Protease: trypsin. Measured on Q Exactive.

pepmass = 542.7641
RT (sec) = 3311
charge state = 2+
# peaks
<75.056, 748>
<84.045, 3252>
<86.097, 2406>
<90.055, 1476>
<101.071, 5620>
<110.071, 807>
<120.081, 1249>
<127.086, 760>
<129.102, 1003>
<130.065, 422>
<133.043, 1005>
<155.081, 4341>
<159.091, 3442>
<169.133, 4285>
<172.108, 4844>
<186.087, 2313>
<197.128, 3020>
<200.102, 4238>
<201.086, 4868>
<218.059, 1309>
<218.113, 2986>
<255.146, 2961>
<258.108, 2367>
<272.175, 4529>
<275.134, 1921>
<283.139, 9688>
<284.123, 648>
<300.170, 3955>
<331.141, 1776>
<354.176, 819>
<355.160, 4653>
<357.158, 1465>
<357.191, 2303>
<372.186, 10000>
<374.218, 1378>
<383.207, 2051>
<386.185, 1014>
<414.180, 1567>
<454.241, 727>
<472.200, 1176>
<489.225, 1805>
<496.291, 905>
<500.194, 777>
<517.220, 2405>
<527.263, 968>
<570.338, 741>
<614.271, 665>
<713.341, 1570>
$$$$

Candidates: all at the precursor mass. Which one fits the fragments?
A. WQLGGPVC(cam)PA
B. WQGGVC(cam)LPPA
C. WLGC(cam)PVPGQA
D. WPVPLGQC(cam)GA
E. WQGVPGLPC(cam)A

Candidate C: WLGC(cam)PVPGQA. b and y ions matched in the spectrum: 1 for A, 1 for B, 9 for C, 2 for D and 1 for E.

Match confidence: 0.99
Peaks accounted for: {"90.055": "y1", "218.113": "y2", "275.134": "y3", "372.186": "y4", "300.170": "b2", "357.191": "b3", "517.220": "b4", "614.271": "b5", "713.341": "b6", "200.102": "y2-H2O", "201.086": "y2-NH3", "258.108": "y3-NH3", "354.176": "y4-H2O", "355.160": "y4-NH3", "272.175": "a2", "489.225": "a4", "127.086": "int PG-CO", "155.081": "int PG", "169.133": "int PV-CO", "186.087": "int GQ", "197.128": "int PV", "218.059": "int GC(cam)", "283.139": "int PGQ", "331.141": "int LGC(cam)", "357.158": "int C(cam)PV", "414.180": "int GC(cam)PV", "84.045": "imm. Q-NH3", "86.097": "imm. L/I", "101.071": "imm. Q", "133.043": "imm. C(cam)", "159.091": "imm. W"}